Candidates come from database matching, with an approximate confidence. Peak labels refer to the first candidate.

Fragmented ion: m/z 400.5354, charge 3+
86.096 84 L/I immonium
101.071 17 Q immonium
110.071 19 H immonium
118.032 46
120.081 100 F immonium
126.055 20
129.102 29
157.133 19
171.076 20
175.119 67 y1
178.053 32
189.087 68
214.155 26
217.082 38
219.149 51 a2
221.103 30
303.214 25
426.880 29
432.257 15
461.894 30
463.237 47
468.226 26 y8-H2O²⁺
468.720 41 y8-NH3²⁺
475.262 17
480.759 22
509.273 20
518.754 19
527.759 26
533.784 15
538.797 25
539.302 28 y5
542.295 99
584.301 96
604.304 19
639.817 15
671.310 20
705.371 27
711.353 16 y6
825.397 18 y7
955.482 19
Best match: FVQND[+57.0215]GGLHR - 20% or FVQNDGGLH[+57.0215]R - 20%
Too few site-determining ions to place the modification firmly.
Measured neutral mass: 1198.584 Da

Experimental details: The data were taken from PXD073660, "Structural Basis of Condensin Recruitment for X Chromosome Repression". Derived from Caenorhabditis elegans. Recombinant proteins cross-linked with 0.5 mM BS3, cross-linked bands excised from SDS-PAGE, in-gel trypsin digest; Vanquish Neo with 50 cm µPAC Neo column, 60 min gradient; Orbitrap Ascend DDA, stepped HCD. Recorded for this sample: treatment: BS3 cross-linking; dose: 0.5 mM BS3; extract: in-gel trypsin digest of cross-linked bands. The peptides come from proteins digested with trypsin. Instrument | Orbitrap Ascend.